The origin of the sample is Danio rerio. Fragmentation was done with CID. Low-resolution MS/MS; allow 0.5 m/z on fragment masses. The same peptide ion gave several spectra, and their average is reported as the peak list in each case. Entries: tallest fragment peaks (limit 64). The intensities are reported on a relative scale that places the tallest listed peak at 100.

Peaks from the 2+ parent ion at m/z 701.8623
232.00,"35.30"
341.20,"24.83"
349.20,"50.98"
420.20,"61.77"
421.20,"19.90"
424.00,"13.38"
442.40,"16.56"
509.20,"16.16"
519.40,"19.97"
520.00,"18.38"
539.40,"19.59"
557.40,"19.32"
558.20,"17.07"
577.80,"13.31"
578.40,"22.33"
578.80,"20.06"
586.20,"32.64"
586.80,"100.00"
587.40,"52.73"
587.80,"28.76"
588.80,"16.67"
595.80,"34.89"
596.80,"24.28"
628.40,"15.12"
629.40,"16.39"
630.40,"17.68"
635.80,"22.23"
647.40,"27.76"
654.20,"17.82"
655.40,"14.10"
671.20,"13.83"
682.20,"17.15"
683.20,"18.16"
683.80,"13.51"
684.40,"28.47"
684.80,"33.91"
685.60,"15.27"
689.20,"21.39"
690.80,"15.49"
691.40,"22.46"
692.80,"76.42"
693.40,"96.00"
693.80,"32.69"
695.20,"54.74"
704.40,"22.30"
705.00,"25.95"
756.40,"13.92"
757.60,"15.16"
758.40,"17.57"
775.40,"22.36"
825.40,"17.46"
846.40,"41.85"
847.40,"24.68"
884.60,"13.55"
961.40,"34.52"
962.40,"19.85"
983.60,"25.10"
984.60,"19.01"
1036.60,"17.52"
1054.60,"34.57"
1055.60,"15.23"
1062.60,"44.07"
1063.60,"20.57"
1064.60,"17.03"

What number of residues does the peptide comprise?
The peptide is 13 residues long.

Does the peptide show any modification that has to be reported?
The answer is no.

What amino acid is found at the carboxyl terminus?
Lysine (K).

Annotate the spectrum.
m/z 341.20: b3
m/z 349.20: y3
m/z 420.20: y4
m/z 421.20: y4 13C
m/z 442.40: b4
m/z 519.40: y5
m/z 539.40: b5-H2O
m/z 557.40: b5
m/z 595.80: y11++
m/z 628.40: b6
m/z 629.40: y6-H2O
m/z 647.40: y6
m/z 692.80: p-H2O++
m/z 756.40: b7
m/z 758.40: y7-NH3
m/z 775.40: y7
m/z 846.40: y8
m/z 847.40: y8 13C
m/z 884.60: b8
m/z 961.40: y9
m/z 962.40: y9 13C
m/z 983.60: b9
m/z 984.60: b9 13C
m/z 1036.60: b10-H2O
m/z 1054.60: b10
m/z 1055.60: b10 13C
m/z 1062.60: y10
m/z 1063.60: y10 13C

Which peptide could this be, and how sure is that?
LVQTDAQQVASDK - 99%

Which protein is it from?
Protein Hikeshi (hikeshi, Q568T4), residues 10 to 22.

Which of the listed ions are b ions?
b3, b4, b5, b6, b7, b8, b9 and b10.